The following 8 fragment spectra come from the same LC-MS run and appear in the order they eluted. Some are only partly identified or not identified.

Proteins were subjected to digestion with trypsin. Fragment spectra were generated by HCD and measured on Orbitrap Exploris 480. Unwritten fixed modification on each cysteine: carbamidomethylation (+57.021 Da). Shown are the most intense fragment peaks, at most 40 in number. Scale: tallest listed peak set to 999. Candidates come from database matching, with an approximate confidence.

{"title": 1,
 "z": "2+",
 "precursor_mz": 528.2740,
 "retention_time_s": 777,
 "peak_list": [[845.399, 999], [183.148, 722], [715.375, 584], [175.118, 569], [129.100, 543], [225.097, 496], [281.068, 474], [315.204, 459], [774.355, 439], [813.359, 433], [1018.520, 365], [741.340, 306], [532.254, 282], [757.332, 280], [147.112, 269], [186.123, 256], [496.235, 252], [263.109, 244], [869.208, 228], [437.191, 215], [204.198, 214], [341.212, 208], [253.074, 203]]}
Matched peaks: none made
Matches: no confident match

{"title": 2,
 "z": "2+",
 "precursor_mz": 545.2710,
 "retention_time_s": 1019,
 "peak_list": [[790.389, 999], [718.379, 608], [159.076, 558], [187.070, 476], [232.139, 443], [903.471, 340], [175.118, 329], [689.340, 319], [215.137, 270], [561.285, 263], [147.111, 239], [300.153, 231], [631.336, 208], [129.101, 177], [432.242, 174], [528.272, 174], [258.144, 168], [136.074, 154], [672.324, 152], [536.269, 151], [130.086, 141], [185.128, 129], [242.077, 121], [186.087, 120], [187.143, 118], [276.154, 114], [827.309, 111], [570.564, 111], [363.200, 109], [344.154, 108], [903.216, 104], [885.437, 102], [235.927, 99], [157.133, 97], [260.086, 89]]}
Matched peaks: 147.111 [y1+] | 276.154 [y2+] | 432.242 [y4+] | 561.285 [y5+] | 689.340 [y6+] | 790.389 [y7+] | 903.471 [y8+] | 187.070 [b2+] | 300.153 [b3+] | 129.101 [y1-H2O+] | 130.086 [y1-NH3+] | 258.144 [y2-H2O+] | 159.076 [a2+] | 536.269 [precursor-H2O++] | 157.133 [AL-CO internal] | 185.128 [AL internal] | 187.143 [LT-CO internal] | 215.137 [LT internal]
Matches:
  DALTQEGVEK, 90%
Order not shown by the fragments: D1-A2, G7-V8

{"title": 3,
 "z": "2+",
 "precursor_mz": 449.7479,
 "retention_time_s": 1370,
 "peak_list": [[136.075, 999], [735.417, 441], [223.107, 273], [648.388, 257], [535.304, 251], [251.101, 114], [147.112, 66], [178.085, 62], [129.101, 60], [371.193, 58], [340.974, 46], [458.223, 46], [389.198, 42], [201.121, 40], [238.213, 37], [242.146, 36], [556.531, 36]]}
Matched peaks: 147.112 [y1+] | 535.304 [y5+] | 648.388 [y6+] | 735.417 [y7+] | 251.101 [b2+] | 129.101 [y1-H2O+] | 223.107 [a2+] | 201.121 [SI internal] | 389.198 [ISST internal] | 136.075 [immonium Y]
Matches:
  YSISSTIK, 85%
Order not shown by the fragments: S4-I7

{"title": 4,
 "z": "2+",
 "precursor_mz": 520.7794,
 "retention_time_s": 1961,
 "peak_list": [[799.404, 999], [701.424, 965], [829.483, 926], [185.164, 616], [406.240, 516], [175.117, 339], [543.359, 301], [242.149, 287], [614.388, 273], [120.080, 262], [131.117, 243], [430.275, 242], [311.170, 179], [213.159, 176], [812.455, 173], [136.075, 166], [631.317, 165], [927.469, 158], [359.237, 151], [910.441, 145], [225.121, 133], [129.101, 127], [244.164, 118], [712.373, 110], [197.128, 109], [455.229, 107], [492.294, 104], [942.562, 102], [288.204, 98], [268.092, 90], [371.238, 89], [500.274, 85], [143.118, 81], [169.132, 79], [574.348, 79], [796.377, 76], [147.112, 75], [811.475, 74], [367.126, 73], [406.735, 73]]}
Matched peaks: 175.117 [y1+] | 288.204 [y2+] | 492.294 [y4+] | 712.373 [y6+] | 799.404 [y7+] | 927.469 [y8+] | 242.149 [b2+] | 910.441 [y8-NH3+] | 455.229 [y8-H2O++] | 225.121 [b2-NH3+] | 311.170 [b3-H2O+] | 120.080 [immonium F] | 136.075 [immonium Y]
Matches:
  IQSGYFGLR, 95%
Order not shown by the fragments: G4-Y5, F6-G7
Apparently also in the isolation window: VLQSALAAIR, charge 2, m/z 521.32; its peaks: 213.159 [b2+] | 359.237 [y3+] | 430.275 [y4+] | 543.359 [y5+] | 701.424 [y7+] | 829.483 [y8+]

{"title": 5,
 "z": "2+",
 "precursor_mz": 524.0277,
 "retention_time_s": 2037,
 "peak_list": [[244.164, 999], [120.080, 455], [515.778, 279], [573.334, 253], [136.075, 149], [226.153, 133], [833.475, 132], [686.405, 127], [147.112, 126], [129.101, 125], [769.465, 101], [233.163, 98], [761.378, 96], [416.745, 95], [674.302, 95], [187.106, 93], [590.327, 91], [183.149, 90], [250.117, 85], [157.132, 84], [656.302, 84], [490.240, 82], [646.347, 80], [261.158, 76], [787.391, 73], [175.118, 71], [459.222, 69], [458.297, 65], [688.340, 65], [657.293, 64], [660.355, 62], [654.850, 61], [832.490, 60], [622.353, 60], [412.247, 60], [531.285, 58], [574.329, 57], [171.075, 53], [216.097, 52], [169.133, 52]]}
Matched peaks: none made
Matches: none found

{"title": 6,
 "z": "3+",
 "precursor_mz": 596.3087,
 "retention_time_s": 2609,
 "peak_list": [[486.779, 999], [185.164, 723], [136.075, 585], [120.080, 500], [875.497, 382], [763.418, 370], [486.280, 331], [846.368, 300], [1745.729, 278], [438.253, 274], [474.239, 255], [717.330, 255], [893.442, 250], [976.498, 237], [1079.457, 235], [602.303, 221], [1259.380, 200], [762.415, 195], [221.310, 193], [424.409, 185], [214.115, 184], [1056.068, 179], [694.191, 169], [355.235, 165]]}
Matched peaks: 474.239 [y4+] | 602.303 [y5+] | 717.330 [y6+] | 846.368 [y7+] | 355.235 [b4+] | 185.164 [a2+]
Matches:
  VIAALLQTMEDQGNQR, 90%
Order not shown by the fragments: V1-A4, L5-M9, G13-R16

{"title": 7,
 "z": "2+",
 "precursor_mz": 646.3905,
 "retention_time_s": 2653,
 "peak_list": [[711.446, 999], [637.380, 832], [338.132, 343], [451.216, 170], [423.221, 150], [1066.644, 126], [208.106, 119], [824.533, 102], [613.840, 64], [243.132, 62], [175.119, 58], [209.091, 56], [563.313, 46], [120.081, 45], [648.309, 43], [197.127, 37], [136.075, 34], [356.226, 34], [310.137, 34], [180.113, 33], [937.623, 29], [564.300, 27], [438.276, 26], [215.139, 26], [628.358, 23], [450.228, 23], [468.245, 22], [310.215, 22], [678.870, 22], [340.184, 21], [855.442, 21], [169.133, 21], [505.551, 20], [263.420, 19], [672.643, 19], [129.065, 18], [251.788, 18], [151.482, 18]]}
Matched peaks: 175.119 [y1+] | 711.446 [y7+] | 356.226 [y7++] | 824.533 [y8+] | 243.132 [b2+] | 340.184 [b3+] | 468.245 [b5+] | 450.228 [b5-H2O+] | 563.313 [b6-H2O+] | 215.139 [a2+] | 637.380 [precursor-H2O++] | 129.065 [GA internal]
Matches:
  LEPGALAPLAALR, 60%

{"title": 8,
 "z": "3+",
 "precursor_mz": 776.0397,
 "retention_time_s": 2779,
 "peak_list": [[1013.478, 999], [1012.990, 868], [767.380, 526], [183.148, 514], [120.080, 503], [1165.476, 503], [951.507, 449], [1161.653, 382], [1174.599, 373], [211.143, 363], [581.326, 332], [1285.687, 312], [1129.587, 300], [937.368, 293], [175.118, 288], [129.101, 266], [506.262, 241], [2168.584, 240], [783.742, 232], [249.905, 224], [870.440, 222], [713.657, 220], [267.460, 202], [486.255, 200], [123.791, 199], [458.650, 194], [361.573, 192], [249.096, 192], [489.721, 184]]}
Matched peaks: none made
Matches: no reliable match